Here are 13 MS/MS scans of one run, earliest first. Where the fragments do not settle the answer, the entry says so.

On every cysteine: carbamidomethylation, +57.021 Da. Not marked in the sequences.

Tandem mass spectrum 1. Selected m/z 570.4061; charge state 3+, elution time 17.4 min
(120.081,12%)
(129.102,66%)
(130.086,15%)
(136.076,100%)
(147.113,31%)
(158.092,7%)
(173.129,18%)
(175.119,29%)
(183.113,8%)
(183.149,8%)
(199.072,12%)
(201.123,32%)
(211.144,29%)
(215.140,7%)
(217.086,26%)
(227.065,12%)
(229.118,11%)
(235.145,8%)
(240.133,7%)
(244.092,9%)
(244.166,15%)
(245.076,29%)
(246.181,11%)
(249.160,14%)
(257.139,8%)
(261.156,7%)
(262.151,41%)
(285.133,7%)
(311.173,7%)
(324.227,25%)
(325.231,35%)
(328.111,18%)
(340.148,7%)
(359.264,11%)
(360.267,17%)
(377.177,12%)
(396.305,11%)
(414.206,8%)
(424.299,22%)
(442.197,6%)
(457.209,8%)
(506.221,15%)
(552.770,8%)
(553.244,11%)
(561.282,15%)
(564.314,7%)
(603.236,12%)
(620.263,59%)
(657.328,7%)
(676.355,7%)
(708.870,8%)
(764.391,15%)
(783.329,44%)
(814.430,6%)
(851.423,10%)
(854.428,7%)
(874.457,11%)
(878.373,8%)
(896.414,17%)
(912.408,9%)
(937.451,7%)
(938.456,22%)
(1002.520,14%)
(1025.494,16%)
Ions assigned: none made
Leading candidate: no confident match
Seems to contain ions of: EDLYNEDSR, 2+, precursor 570.74. Ions: 175.119 [y1]; 245.076 [b2]; 262.151 [y2]; 377.177 [y3]; 506.221 [y4]; 620.263 [y5]; 783.329 [y6]; 896.414 [y7]

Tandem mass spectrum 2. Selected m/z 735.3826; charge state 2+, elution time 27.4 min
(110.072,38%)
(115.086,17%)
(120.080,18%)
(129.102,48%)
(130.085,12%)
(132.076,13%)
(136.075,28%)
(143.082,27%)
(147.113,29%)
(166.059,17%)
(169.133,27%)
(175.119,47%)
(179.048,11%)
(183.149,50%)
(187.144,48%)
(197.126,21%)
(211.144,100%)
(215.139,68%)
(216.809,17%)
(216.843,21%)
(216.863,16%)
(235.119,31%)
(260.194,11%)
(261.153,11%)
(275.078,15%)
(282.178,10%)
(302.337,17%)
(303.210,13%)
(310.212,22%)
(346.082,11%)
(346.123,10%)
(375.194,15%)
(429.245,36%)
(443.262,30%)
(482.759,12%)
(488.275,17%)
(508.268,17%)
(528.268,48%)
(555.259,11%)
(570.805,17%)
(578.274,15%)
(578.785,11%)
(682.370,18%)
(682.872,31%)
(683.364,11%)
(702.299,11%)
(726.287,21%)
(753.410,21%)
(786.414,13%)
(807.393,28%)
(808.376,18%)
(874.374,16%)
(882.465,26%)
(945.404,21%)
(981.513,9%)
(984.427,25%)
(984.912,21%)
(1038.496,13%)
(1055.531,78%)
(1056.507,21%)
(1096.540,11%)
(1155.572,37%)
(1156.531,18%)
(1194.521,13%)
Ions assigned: none made
Leading candidate: none found

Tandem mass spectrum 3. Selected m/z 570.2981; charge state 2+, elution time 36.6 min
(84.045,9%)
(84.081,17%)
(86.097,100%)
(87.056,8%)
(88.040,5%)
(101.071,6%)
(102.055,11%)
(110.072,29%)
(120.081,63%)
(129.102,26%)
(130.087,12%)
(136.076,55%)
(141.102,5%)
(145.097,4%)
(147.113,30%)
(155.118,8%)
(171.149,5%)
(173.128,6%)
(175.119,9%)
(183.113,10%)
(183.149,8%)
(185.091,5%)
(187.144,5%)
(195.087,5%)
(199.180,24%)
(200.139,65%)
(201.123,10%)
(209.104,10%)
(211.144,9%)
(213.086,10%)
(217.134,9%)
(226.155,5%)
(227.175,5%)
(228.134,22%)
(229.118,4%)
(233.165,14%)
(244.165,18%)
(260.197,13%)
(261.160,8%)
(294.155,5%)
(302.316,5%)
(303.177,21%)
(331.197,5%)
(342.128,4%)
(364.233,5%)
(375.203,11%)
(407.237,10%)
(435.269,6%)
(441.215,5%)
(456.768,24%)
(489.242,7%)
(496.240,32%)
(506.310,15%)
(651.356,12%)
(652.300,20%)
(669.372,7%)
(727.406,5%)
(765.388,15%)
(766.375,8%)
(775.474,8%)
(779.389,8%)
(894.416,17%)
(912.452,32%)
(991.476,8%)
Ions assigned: none made
Leading candidate: no peptide assigned

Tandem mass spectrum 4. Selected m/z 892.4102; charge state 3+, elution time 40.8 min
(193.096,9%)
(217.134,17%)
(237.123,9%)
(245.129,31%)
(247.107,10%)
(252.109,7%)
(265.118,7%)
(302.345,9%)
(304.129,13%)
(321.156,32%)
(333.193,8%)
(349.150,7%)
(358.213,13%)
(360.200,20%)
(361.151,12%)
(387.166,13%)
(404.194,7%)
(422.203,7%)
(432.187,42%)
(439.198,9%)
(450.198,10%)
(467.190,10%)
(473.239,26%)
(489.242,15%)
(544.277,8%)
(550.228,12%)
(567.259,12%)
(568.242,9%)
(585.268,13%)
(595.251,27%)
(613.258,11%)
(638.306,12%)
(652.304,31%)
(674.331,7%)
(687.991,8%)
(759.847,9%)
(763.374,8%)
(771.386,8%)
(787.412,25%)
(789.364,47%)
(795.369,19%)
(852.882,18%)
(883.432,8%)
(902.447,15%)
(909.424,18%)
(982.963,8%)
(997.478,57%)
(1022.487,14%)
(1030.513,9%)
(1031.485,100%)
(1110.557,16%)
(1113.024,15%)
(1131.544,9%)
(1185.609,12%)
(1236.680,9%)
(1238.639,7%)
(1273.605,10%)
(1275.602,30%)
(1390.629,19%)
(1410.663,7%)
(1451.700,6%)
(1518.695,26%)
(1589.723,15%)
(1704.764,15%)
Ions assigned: none made
Leading candidate: unassigned

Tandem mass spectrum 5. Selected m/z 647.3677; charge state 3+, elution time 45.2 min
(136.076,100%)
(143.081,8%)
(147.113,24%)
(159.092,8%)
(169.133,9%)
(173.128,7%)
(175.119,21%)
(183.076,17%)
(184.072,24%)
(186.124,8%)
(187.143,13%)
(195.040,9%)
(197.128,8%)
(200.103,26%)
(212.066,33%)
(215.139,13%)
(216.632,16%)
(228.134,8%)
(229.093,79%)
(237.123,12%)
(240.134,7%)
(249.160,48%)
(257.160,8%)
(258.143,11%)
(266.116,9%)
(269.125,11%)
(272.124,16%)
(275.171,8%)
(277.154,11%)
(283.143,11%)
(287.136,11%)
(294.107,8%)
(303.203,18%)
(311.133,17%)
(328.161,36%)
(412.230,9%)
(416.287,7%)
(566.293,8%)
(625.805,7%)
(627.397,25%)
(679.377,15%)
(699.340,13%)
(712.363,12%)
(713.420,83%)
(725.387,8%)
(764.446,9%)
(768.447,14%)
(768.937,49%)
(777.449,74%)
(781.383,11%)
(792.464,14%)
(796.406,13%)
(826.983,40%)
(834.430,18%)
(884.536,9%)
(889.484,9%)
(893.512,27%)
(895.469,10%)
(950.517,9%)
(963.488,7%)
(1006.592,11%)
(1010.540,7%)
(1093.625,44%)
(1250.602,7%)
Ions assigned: none made
Leading candidate: not identified

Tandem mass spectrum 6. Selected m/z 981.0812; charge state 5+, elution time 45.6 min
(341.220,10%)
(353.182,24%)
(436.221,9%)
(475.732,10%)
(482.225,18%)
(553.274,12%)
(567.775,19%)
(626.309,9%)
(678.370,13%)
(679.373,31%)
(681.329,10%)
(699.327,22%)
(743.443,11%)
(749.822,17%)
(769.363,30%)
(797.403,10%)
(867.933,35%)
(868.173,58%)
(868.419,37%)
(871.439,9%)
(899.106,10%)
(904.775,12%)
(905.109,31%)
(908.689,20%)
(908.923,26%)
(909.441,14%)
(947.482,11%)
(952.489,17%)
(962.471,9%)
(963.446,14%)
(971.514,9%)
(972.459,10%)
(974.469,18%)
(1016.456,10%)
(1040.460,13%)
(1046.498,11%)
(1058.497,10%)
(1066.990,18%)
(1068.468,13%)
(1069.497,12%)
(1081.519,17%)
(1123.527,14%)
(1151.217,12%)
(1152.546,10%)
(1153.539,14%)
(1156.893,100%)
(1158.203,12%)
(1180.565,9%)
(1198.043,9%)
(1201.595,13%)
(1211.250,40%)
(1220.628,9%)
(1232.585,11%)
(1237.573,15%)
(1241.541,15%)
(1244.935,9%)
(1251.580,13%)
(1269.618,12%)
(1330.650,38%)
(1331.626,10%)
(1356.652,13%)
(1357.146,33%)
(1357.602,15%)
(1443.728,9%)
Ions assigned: none made
Leading candidate: no reliable match

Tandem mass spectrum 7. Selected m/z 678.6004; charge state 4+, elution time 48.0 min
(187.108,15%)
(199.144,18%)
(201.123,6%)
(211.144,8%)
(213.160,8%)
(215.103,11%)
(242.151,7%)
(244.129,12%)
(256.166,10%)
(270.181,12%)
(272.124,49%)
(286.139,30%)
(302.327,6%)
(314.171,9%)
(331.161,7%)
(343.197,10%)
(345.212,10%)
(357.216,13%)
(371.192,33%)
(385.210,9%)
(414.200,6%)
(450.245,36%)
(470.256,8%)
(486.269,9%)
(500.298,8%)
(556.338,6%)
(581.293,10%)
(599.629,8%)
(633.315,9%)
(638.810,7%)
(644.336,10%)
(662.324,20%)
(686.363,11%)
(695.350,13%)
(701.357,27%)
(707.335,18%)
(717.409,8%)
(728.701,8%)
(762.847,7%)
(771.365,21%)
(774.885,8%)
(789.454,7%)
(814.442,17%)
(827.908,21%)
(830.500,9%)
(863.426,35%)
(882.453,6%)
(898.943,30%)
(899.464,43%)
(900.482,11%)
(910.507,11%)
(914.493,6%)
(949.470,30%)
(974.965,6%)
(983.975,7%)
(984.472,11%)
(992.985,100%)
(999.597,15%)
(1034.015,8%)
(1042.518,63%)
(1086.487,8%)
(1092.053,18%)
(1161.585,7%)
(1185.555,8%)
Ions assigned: none made
Leading candidate: no confident match

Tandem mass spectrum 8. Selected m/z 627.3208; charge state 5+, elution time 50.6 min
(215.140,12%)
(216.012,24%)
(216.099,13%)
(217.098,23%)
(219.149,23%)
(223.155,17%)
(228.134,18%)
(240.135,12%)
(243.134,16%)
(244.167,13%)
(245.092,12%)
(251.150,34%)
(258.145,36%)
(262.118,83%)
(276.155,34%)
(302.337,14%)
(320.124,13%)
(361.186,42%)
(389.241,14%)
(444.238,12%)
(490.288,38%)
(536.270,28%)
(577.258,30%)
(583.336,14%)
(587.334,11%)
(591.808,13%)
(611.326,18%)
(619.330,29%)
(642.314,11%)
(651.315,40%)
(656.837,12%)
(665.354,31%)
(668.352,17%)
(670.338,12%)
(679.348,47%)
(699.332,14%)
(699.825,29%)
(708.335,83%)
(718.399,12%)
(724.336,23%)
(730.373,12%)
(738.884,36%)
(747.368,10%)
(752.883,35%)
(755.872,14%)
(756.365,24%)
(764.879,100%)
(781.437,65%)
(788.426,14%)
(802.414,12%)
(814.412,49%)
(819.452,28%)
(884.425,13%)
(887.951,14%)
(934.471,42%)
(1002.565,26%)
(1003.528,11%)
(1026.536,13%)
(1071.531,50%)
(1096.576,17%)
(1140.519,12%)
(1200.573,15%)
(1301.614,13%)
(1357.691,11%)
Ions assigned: none made
Leading candidate: none found

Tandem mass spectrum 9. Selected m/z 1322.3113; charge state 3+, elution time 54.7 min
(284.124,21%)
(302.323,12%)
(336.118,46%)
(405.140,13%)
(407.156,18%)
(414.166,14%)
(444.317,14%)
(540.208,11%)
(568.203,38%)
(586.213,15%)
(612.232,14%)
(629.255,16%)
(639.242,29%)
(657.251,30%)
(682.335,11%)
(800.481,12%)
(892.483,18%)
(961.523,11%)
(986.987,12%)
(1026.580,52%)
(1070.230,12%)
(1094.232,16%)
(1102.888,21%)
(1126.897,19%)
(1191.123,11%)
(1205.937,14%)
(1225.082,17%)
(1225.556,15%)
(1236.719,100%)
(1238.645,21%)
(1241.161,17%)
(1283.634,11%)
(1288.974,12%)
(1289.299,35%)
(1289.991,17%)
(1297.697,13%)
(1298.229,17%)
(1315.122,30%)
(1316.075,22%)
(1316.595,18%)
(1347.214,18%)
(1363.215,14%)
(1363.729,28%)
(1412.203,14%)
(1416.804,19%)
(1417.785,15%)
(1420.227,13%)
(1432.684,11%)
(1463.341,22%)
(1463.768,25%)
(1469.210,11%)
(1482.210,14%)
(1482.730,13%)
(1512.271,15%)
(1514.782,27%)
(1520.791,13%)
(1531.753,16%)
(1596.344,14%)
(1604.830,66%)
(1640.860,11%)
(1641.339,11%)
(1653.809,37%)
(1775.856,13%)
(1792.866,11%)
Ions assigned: none made
Leading candidate: no reliable match

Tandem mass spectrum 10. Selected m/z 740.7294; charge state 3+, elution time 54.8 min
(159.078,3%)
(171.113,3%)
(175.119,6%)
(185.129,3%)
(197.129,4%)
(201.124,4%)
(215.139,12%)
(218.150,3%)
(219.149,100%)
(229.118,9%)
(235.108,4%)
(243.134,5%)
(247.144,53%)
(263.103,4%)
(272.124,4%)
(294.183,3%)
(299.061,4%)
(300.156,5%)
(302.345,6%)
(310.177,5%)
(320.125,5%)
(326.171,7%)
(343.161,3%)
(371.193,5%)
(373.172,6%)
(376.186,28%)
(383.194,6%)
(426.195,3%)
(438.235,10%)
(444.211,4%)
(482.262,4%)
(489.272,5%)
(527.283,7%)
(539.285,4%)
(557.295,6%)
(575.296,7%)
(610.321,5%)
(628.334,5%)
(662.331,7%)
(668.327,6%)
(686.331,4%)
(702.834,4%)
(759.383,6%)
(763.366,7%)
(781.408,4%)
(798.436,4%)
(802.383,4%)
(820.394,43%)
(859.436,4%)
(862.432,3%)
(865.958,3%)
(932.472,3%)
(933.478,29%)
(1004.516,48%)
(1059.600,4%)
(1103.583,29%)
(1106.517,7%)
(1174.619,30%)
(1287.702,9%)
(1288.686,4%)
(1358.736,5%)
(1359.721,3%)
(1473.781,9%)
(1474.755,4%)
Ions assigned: none made
Leading candidate: no peptide assigned
Seems to contain ions of: FVELTGVDALAVAIGTSHGAYK, 3+, precursor 740.40. Ions: 247.144 [b2]; 310.177 [y2]; 376.186 [b3]; 438.235 [y4]; 489.272 [b4]; 575.296 [y5]; 820.394 [y8]; 932.472 [b9]; 933.478 [y9]; 1004.516 [y10]; 1103.583 [y11]; 1174.619 [y12]; 1287.702 [y13]; 1358.736 [y14]

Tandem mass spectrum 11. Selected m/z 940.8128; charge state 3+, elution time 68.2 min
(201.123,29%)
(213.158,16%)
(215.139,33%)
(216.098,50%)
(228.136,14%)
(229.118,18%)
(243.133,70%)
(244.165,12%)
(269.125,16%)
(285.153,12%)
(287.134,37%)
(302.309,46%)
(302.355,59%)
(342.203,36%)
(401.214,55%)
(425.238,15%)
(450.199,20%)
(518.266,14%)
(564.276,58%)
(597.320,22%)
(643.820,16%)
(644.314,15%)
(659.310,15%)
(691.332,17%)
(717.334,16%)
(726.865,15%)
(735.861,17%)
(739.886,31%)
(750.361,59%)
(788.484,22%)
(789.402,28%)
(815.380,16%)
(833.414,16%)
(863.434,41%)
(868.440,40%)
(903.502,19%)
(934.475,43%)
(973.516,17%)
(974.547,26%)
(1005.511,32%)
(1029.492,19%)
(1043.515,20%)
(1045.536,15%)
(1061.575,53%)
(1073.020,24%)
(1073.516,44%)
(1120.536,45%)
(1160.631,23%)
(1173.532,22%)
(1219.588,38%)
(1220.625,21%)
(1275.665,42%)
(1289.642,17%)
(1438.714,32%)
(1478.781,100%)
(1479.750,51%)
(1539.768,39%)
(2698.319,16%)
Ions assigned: 287.134 [y2-NH3]; 401.214 [y3]; 564.276 [y4]; 750.361 [y5]; 815.380 [b7]; 863.434 [y6]; 934.475 [y7]; 1005.511 [y8]; 1029.492 [b9]; 1120.536 [y9]; 1219.588 [y10]
Leading candidate: IANCELNTLSGITTLVDAAIWYPER 90%

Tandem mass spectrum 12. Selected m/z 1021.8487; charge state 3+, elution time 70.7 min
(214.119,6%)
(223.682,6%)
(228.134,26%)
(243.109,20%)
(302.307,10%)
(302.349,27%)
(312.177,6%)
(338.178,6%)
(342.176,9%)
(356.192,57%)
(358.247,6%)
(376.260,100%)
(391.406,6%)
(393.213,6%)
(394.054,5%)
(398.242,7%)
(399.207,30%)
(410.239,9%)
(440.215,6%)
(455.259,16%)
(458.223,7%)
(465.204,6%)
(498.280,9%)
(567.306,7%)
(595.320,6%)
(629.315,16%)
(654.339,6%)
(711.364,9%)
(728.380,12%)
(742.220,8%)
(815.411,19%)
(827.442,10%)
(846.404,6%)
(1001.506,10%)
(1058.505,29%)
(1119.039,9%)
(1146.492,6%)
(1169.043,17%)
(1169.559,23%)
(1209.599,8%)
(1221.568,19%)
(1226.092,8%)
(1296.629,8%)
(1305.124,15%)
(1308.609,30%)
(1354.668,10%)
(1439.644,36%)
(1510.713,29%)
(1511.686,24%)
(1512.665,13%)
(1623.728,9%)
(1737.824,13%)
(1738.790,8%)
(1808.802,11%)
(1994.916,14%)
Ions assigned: none made
Leading candidate: unassigned

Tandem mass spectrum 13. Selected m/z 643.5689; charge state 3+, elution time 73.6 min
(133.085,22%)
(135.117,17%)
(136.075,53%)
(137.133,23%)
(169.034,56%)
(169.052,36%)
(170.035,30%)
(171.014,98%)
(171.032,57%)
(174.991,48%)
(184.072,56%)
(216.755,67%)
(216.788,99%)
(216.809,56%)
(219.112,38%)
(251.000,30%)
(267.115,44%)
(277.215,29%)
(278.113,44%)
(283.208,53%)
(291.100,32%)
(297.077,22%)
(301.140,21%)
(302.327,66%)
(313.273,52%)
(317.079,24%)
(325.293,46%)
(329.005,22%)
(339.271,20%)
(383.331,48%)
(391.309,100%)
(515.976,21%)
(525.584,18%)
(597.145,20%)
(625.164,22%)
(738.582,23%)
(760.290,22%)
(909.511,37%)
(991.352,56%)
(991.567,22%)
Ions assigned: none made
Leading candidate: unassigned

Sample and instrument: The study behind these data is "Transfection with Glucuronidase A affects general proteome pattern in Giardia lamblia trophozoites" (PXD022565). This sample is of Giardia duodenalis assemblage B origin. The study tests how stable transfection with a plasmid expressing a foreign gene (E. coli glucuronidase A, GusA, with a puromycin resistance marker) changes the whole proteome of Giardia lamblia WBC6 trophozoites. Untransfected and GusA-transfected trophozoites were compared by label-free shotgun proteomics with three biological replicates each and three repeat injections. Sample details: strain: WBC6; material: trophozoites; genotype: wild type (untransfected); medium: modified TYI-S-33. The proteins had been digested by trypsin. Spectra were acquired by HCD fragmentation; the instrument was Q Exactive HF.